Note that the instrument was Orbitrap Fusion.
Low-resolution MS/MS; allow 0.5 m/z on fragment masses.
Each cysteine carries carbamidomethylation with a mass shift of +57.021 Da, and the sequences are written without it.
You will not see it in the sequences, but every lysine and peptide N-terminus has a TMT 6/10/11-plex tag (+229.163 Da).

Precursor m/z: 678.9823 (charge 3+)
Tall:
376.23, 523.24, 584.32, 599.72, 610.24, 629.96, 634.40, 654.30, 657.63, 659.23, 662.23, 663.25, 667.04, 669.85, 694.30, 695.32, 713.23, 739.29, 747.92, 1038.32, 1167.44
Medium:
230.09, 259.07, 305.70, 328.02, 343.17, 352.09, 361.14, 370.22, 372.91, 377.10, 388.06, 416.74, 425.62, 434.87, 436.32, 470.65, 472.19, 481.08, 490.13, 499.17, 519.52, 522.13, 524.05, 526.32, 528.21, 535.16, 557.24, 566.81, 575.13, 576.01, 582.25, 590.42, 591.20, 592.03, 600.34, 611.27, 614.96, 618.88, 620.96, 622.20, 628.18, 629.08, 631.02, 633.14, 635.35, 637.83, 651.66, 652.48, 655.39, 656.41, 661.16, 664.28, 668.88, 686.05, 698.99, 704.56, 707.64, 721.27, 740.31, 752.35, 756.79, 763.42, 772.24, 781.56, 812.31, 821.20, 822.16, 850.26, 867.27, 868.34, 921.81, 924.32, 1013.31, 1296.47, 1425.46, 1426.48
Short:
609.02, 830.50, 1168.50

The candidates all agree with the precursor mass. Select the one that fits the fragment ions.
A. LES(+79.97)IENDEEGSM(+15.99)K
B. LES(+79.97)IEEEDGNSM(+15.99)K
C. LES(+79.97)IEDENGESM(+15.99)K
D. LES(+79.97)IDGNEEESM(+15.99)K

(D)

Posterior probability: 99%
Identified fragments:
m/z 305.70: y3^2
m/z 343.17: b1
m/z 370.22: y4^2
m/z 376.23: y1
m/z 377.10: y1 13C
m/z 434.87: y5^2
m/z 470.65: b7-H3PO4^2
m/z 472.19: b2
m/z 490.13: y6-H2O^2
m/z 499.17: y6^2
m/z 523.24: y2
m/z 524.05: y2 13C
m/z 535.16: b8-H3PO4^2
m/z 575.13: b8-H2O^2
m/z 584.32: b8^2
m/z 599.72: b9-H3PO4^2
m/z 610.24: y3
m/z 654.30: b4-H3PO4
m/z 655.39: b4-H3PO4 13C
m/z 698.99: y10^2
m/z 713.23: b10^2
m/z 721.27: y4-H2O
m/z 739.29: y4
m/z 740.31: y4 13C
m/z 747.92: b11-H2O^2
m/z 752.35: b4
m/z 756.79: b11^2
m/z 781.56: b12-H3PO4^2
m/z 830.50: b12^2
m/z 850.26: y5-H2O or b5-NH3
m/z 867.27: b5
m/z 868.34: y5
m/z 924.32: b6
m/z 1038.32: b7
m/z 1167.44: b8
m/z 1296.47: b9
m/z 1425.46: b10
m/z 1426.48: b10 13C